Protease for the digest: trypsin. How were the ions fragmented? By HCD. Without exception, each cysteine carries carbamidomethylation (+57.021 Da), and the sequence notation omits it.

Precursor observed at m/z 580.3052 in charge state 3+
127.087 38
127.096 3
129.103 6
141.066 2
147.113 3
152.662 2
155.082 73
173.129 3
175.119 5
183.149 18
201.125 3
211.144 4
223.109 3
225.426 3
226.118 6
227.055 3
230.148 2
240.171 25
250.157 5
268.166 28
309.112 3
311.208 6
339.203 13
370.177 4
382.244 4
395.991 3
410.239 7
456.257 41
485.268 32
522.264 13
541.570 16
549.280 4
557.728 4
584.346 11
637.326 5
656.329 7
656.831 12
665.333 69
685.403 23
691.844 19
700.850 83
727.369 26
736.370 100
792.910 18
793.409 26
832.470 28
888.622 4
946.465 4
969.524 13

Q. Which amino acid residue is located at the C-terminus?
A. Arginine, i.e. R.

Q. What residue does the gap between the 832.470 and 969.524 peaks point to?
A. The gap equals 137.054 and corresponds to histidine (H), which has a residue mass of 137.059.

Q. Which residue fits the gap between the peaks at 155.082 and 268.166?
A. Observed 113.084, residue mass 113.084, matched to leucine or isoleucine (L/I).

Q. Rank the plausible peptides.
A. GPIAAGTSDHFTKPSPR
Certainty: 0.99

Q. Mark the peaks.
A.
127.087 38 a2
127.096 3 n/a
129.103 6 n/a
141.066 2 n/a
147.113 3 n/a
152.662 2 n/a
155.082 73 b2
173.129 3 n/a
175.119 5 y1
183.149 18 internal PI-CO
201.125 3 n/a
211.144 4 internal PI
223.109 3 n/a
225.426 3 n/a
226.118 6 n/a
227.055 3 n/a
230.148 2 internal TK
240.171 25 a3
250.157 5 b3-H2O
268.166 28 b3
309.112 3 n/a
311.208 6 a4
339.203 13 b4
370.177 4 n/a
382.244 4 a5
395.991 3 n/a
410.239 7 b5
456.257 41 y4
485.268 32 y8++
522.264 13 n/a
541.570 16 n/a
549.280 4 n/a
557.728 4 n/a
584.346 11 n/a
637.326 5 b8-H2O
656.329 7 y12-H2O++
656.831 12 n/a
665.333 69 y12++
685.403 23 y6
691.844 19 y13-H2O++
700.850 83 y13++
727.369 26 y14-H2O++
736.370 100 y14++
792.910 18 y15++
793.409 26 y15++ 13C
832.470 28 y7
888.622 4 n/a
946.465 4 n/a
969.524 13 y8

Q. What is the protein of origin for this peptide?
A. Histone-lysine N-methyltransferase 2C (KMT2C, Q8NEZ4), residues 1997 to 2013.

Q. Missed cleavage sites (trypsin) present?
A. No.